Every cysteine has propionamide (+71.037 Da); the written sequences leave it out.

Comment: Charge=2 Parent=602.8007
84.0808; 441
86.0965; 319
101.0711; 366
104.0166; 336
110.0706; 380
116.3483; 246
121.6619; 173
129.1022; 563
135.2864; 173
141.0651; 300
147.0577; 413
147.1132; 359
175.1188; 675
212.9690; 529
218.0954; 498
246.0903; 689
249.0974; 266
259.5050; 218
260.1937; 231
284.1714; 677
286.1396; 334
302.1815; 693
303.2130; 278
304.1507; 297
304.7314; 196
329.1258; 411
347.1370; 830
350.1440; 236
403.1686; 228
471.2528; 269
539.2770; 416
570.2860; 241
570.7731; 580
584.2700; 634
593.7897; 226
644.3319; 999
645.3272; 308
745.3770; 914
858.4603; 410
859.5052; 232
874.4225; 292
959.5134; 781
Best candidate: CATITPDEKR
How sure: 99%
Formula: C49H85N15O18S | Calculated monoisotopic mass: 1203.5918 Da | Precursor mass error: -4.1 ppm | Intensity explained: 46% | Backbone bonds with an ion: 6 of 9 | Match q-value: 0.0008 | Source protein: Isocitrate dehydrogenase [NADP] cytoplasmic (IDH1, Q9XSG3) | Location: 73-82 | Organism: Bos taurus | Order not shown by the fragments: C1-A2, P6-E8
Peak identities: 84.0808 [K-NH3 immonium], 86.0965 [L/I immonium], 147.0577 [a1], 175.1188 [y1], 218.0954 [a2], 246.0903 [b2], 303.2130 [y2], 329.1258 [b3-H2O], 347.1370 [b3], 471.2528 [y8-H2O++], 593.7897 [precursor-H2O++], 644.3319 [y5], 745.3770 [y6], 858.4603 [y7], 959.5134 [y8]

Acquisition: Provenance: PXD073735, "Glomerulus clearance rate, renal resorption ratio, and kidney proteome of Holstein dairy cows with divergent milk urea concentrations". Biological source: Bos taurus. Experimental condition: strain: German Holstein; material: kidney cortex and medulla; medium: total mixed ration, 15% crude protein. Proteins were proteolysed with trypsin. Tandem mass spectra were obtained on Q Exactive HF.